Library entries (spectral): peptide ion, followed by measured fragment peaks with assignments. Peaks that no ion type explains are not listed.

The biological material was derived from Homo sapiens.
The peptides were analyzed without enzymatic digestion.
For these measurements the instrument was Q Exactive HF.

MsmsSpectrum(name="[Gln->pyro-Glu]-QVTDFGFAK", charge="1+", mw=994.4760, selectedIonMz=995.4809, mz=[84.081,120.081,129.101,147.112,217.082,218.149,312.153,409.170,421.172,422.241,427.182,569.309,574.249,631.267], intensity=[0.19,0.65,0.25,0.29,0.29,0.36,0.12,0.25,0.15,0.26,1.00,0.20,0.21,0.39], ann=["immonium K-NH3","immonium F","y(1)-H2O","y(1)","internal TD","y(2)","b(3)","b(4)-H2O","internal TDFG","y(4)","b(4)","y(5)","b(5)","b(6)"])
Confidence in the match: 0.99